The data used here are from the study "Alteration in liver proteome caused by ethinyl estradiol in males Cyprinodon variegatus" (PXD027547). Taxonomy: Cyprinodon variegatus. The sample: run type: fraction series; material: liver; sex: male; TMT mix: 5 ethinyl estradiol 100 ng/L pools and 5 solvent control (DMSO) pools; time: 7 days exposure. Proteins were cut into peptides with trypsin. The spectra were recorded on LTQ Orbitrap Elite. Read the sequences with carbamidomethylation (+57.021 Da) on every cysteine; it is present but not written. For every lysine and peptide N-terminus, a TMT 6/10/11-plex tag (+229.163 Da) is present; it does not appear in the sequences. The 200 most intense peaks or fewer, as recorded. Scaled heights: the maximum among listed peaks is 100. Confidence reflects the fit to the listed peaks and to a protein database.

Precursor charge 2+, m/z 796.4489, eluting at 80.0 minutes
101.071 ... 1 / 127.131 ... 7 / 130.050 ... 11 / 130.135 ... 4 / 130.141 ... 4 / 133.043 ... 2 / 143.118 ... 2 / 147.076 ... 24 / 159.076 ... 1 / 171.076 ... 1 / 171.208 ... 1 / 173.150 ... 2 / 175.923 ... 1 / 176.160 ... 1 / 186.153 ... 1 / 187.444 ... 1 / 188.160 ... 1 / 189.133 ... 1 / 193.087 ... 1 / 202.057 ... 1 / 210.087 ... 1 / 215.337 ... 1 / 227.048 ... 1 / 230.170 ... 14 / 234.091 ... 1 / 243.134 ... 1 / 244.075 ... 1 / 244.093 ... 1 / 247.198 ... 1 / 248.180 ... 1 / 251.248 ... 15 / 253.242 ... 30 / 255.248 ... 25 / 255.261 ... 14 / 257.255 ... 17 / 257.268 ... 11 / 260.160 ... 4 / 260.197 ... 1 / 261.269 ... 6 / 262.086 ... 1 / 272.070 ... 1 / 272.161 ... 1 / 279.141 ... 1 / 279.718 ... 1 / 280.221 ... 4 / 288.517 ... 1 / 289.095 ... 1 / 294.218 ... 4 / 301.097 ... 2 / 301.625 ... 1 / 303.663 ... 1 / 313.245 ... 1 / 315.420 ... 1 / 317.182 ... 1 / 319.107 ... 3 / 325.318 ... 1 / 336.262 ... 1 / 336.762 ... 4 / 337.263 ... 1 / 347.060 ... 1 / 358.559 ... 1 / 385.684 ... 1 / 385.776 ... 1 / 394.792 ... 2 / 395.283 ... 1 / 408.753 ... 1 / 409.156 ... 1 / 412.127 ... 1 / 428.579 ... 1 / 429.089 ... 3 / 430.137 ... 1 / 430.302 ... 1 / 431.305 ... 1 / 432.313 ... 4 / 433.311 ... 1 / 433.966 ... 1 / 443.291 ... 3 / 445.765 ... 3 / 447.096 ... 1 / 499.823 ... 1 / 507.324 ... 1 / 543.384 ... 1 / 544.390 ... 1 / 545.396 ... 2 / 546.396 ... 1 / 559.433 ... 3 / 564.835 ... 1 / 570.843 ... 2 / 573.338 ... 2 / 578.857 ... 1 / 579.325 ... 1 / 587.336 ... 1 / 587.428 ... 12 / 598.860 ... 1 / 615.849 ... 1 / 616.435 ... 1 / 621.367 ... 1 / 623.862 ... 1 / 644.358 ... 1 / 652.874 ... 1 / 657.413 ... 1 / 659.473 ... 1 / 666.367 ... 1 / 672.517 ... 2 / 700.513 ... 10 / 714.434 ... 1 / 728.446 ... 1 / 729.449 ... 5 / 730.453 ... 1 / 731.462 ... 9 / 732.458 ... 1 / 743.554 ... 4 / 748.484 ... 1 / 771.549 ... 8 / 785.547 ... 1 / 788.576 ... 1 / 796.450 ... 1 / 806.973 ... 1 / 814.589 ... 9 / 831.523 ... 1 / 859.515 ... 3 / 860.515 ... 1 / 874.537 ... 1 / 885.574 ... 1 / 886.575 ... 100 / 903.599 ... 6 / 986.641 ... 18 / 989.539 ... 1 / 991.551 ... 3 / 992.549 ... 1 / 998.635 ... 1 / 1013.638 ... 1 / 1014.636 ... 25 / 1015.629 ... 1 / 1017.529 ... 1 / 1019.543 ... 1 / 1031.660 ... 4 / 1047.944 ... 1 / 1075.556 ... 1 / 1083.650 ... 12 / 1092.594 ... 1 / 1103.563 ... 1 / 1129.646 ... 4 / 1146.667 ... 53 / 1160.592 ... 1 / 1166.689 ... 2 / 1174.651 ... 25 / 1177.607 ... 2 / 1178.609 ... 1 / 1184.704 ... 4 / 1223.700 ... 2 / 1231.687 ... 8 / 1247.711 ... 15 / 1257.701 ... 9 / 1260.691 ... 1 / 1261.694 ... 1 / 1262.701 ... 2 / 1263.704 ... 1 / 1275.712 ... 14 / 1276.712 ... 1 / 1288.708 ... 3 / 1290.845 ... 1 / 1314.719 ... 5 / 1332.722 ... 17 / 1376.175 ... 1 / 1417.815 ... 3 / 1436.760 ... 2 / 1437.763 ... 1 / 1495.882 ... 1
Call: KLADQCTGLQ
ID confidence: 0.99
Mods: only the fixed ones
Chemical formula: C62[13C]8H120N16[15N]2O21S
Error: +1.7 ppm
Backbone bonds with an ion: 8 of 9
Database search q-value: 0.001
Neutral mass: 1590.883 Da
Assignments: 147.08 -> y1 | 260.16 -> y2 | 317.18 -> y3 | 587.43 -> b1 | 700.51 -> b2 | 771.55 -> b3 | 886.58 -> b4 | 1014.64 -> b5 | 1275.71 -> b7 | 1332.72 -> b8 | 243.13 -> y2-NH3 | 579.33 -> b6-NH3^2 | 1257.70 -> b7-H2O | 1314.72 -> b8-H2O | 559.43 -> a1 | 672.52 -> a2 | 743.55 -> a3 | 986.64 -> a5 | 1247.71 -> a7 | 796.45 -> p^2 | 159.08 -> int. TG | 234.09 -> int. CT-CO | 244.08 -> int. CT-H2O | 244.09 -> int. DQ | 262.09 -> int. CT | 272.16 -> int. TGL | 289.10 -> int. QC | 301.10 -> int. CTG-H2O | 319.11 -> int. CTG | 101.07 -> imm(Q) | 133.04 -> imm(C(cam)) | 230.17 -> whole tag | 127.13 -> reporter ion | 130.14 -> reporter ion | 130.14 -> reporter ion | 1276.71 -> b7 iso1